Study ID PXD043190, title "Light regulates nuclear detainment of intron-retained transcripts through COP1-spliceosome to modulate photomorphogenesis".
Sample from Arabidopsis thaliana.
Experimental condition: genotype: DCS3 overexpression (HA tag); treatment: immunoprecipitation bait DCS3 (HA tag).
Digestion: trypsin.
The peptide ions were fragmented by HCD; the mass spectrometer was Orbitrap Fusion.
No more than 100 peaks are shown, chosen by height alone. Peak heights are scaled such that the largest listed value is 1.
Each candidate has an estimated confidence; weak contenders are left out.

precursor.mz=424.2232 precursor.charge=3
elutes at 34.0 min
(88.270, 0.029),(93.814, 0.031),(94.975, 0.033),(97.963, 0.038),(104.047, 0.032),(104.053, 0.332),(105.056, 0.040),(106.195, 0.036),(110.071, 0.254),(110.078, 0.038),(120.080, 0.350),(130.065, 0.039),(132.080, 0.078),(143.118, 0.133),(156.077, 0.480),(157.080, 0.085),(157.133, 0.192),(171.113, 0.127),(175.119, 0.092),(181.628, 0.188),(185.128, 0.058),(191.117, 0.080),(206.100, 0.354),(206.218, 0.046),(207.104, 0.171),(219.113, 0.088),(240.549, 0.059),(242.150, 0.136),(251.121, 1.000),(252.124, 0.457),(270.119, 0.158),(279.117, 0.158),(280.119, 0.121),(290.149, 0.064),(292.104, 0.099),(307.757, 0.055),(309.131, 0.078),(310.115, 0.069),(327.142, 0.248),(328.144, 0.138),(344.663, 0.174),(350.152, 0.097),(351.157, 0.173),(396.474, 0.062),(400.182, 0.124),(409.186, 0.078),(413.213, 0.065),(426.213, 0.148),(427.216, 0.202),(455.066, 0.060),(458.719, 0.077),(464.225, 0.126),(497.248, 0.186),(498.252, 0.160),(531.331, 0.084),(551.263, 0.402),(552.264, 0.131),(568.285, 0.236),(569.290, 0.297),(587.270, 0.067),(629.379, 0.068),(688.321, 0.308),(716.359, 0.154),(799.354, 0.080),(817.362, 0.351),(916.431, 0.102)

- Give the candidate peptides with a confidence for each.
  LAGLVEHSGTMR
Certainty: confident, 99%

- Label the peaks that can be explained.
  imm. M 104.05, imm. M+i 105.06, imm. H 110.07, a2 157.13, y1 175.12, b2 185.13, b3 242.15, y6²⁺ 344.66, y7-H2O²⁺ 400.18, y7²⁺ 409.19, y8²⁺ 458.72, y4 464.23, y5 551.26, y5+i 552.26, y6 688.32, y7-H2O 799.35, y7 817.36, y8 916.43

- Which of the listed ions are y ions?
  y1, y4, y5, y6, y7 and y8.

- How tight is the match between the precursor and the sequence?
  The deviation from the calculated m/z of 424.2239 is -1.7 ppm.

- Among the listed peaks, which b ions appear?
  b2 and b3.